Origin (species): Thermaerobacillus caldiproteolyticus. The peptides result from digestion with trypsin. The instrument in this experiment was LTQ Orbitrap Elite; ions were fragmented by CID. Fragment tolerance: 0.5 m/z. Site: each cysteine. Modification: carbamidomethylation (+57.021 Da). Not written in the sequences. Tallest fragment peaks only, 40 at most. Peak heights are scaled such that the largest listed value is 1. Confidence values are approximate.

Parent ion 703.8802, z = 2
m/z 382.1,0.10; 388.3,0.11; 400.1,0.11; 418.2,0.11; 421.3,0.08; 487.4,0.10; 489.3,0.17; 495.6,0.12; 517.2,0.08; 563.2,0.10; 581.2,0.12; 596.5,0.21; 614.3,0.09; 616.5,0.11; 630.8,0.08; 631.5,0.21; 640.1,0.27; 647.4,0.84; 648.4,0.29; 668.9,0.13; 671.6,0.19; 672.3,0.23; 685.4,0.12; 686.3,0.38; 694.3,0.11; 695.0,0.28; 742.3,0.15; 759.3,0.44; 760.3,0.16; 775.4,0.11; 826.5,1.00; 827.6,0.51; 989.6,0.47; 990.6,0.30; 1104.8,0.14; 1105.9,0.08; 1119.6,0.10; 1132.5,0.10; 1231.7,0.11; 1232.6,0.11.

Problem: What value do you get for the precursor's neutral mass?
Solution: Subtract 1.00728 from the m/z and multiply the result by 2: 1405.746 Da.

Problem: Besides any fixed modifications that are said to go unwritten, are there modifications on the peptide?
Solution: No reportable modification.

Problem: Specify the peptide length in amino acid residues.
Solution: The peptide has 13 residues.

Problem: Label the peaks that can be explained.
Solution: [(388.3, "y3"), (487.4, "y4"), (616.5, "y5"), (826.5, "y7"), (989.6, "y8"), (495.6, "y8(2+)"), (1104.8, "y9"), (596.5, "y10(2+)"), (640.1, "y11(2+)"), (418.2, "b5"), (581.2, "b6"), (1132.5, "b11"), (400.1, "b5-H2O"), (563.2, "b6-H2O"), (695.0, "parent-H2O(2+)"), (827.6, "y7 M+1"), (990.6, "y8 M+1"), (1105.9, "y9 M+1")]

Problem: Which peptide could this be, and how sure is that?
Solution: AGSSDYPIEVLKK (confidence 99%)

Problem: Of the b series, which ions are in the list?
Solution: b5, b6 and b11.

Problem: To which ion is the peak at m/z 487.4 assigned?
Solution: The peak at m/z 487.4 is assigned to y4, which represents the last 4 residues (VLKK), charge 1+.

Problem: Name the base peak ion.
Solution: Peak m/z 826.5 -> y7: the last 7 residues (PIEVLKK), charge 1+.

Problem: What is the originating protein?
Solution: Oligopeptidase F (HNR31_001708, A0A7V9Z6F6), residues 562 to 574.